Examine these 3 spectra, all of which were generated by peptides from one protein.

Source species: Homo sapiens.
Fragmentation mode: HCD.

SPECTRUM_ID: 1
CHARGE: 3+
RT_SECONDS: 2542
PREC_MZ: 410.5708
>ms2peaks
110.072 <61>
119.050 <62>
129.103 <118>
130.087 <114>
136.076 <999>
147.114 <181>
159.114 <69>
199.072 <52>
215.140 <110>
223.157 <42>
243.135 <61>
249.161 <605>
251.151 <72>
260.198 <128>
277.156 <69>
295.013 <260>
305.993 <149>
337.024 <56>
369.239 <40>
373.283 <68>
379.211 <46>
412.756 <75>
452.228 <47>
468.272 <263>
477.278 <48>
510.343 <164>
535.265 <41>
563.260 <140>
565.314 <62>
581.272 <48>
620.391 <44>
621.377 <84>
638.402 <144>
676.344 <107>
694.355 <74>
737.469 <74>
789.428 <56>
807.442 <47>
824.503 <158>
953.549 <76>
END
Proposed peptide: YIESVQHILK
Estimated probability: 0.99
Assignments: 147.11 [y1]; 260.20 [y2]; 373.28 [y3]; 510.34 [y4]; 638.40 [y5]; 737.47 [y6]; 369.24 [y6 2+]; 824.50 [y7]; 412.76 [y7 2+]; 953.55 [y8]; 477.28 [y8 2+]; 277.16 [b2]; 129.10 [y1-H2O]; 130.09 [y1-NH3]; 621.38 [y5-NH3]; 468.27 [y8-H2O 2+]; 249.16 [a2]; 215.14 [int IE-CO]; 223.16 [int HI-CO]; 243.14 [int IE]; 251.15 [int HI]; 379.21 [int QHI]; 452.23 [int SVQH]; 110.07 [immonium H]; 136.08 [immonium Y]

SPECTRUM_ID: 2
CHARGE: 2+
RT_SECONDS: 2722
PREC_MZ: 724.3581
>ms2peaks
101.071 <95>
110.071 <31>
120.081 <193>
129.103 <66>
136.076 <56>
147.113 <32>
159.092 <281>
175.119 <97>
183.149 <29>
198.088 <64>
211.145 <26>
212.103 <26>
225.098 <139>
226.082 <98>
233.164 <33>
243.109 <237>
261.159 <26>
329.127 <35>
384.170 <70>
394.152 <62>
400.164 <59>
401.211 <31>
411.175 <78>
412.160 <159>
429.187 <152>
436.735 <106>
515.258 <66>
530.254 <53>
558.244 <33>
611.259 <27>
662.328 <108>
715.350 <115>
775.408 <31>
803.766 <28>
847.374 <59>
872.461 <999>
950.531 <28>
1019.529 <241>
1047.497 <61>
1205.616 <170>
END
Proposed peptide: QNWFPIFNPER
Estimated probability: 0.99
Assignments: 175.12 [y1]; 401.21 [y3]; 515.26 [y4]; 662.33 [y5]; 775.41 [y6]; 872.46 [y7]; 436.74 [y7 2+]; 1019.53 [y8]; 1205.62 [y9]; 243.11 [b2]; 429.19 [b3]; 1047.50 [b8]; 225.10 [b2-H2O]; 226.08 [b2-NH3]; 411.18 [b3-H2O]; 412.16 [b3-NH3]; 558.24 [b4-H2O]; 101.07 [a1]; 715.35 [p-H2O 2+]; 183.15 [int PI-CO]; 211.15 [int PI]; 212.10 [int NP]; 233.16 [int IF-CO]; 261.16 [int IF]; 120.08 [immonium F]; 159.09 [immonium W]

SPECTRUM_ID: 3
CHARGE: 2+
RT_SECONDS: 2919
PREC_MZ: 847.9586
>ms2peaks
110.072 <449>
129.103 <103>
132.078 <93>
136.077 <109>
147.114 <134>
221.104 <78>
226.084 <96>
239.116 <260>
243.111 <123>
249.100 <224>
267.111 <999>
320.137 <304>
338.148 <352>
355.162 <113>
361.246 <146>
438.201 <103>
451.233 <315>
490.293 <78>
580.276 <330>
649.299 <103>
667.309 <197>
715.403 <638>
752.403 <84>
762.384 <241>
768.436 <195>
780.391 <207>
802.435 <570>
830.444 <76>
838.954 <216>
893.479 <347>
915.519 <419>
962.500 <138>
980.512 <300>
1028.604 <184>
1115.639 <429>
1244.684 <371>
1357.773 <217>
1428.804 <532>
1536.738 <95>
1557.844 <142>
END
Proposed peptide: HEALESILSPQETLK
Estimated probability: 0.99
Assignments: 147.11 [y1]; 361.25 [y3]; 490.29 [y4]; 715.40 [y6]; 802.44 [y7]; 915.52 [y8]; 1028.60 [y9]; 1115.64 [y10]; 1244.68 [y11]; 1357.77 [y12]; 1428.80 [y13]; 1557.84 [y14]; 267.11 [b2]; 338.15 [b3]; 451.23 [b4]; 580.28 [b5]; 667.31 [b6]; 780.39 [b7]; 893.48 [b8]; 980.51 [b9]; 129.10 [y1-H2O]; 249.10 [b2-H2O]; 320.14 [b3-H2O]; 649.30 [b6-H2O]; 762.38 [b7-H2O]; 962.50 [b9-H2O]; 239.12 [a2]; 752.40 [a7]; 838.95 [p-H2O 2+]; 355.16 [int PQE]; 110.07 [immonium H]

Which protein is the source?
Mitochondrial genome maintenance exonuclease 1 (MGME1, Q9BQP7).

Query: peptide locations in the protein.
QNWFPIFNPER (98-108), HEALESILSPQETLK (180-194), YIESVQHILK (205-214).

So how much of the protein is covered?
Coverage 10% (36/344 residues).